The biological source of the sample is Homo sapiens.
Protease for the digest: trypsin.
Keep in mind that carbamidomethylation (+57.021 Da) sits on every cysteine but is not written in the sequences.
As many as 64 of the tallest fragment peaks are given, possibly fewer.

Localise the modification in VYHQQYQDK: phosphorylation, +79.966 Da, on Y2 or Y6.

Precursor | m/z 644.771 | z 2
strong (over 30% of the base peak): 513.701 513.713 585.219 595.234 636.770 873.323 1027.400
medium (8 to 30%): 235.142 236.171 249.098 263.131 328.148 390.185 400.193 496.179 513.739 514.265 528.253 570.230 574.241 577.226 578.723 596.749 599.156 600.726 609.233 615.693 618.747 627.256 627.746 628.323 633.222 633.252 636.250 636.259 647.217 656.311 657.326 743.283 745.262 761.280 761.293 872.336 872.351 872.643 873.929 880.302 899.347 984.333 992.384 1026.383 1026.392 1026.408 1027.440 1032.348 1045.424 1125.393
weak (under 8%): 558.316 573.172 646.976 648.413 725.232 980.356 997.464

Y6 accounts for b3 at 400.193, y7++ at 513.701 and b4 at 528.253, which Y2 cannot do. The modification is placed on Y6, which gives VYHQQY[Phospho]QDK.

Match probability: 0.99
Peak annotations: 633.222 is y4, 761.280 is y5, 1026.408 is y7, 513.701 is y7++, 595.234 is y8++, 400.193 is b3, 528.253 is b4, 656.311 is b5, 899.347 is b6, 1027.400 is b7, 1125.393 is b8-NH3, 235.142 is a2, 636.259 is precursor-NH3++